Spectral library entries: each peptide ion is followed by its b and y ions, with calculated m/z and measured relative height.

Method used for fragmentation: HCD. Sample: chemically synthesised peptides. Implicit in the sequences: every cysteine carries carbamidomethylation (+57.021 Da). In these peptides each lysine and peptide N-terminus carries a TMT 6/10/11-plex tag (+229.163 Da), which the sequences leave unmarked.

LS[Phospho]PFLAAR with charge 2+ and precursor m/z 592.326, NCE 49
(175.119 100) "y1"
(246.156 10) "y2"
(317.193 15) "y3"
(343.254 39) "b1"
(510.253 5) "b2"
(577.346 6) "y5"
(674.398 64) "y6"

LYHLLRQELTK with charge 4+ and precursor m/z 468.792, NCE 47
(322.192 18) "b3++"
(342.553 1) "b6+++"
(343.254 100) "b1"
(376.276 35) "y1"
(378.734 6) "b4++"
(435.276 2) "b5++"
(477.323 36) "y2"
(502.309 2) "y6++"
(506.318 75) "b2"
(513.327 7) "b6++"
(558.851 9) "y7++"
(577.356 3) "b7++"
(590.407 7) "y3"
(615.393 17) "y8++"
(641.877 3) "b8++"
(643.377 18) "b3"
(683.922 2) "y9++"
(719.450 3) "y4"
(756.461 3) "b4"
(847.509 2) "y5"
(869.545 1) "b5"

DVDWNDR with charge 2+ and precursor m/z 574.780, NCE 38
(175.119 80) "y1"
(290.146 4) "y2"
(345.197 28) "b1"
(404.189 4) "y3"
(444.266 12) "b2"
(559.292 100) "b3"
(590.268 78) "y4"
(705.295 7) "y5"
(745.372 11) "b4"
(804.363 22) "y6"
(859.415 9) "b5"
(974.442 23) "b6"

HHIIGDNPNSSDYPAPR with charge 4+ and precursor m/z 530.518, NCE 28
(175.119 3) "y1"
(220.634 21) "y4++"
(252.648 11) "b2++"
(272.172 8) "y2"
(302.166 6) "y5++"
(309.190 13) "b3++"
(343.209 7) "y3"
(365.732 7) "b4++"
(367.229 7) "b1"
(438.897 7) "b10+++"
(440.262 100) "y4"
(451.756 15) "b6++"
(504.288 17) "b2"
(508.777 87) "b7++"
(552.259 5) "y10++"
(603.325 27) "y5"
(614.325 11) "b9++"
(617.372 10) "b3"
(657.841 4) "b10++"
(718.352 17) "y6"
(730.456 6) "b4"
(758.871 21) "b12++"
(805.384 13) "y7"
(892.416 14) "y8"
(902.505 2) "b6"
(1006.459 2) "y9"
(1016.547 5) "b7"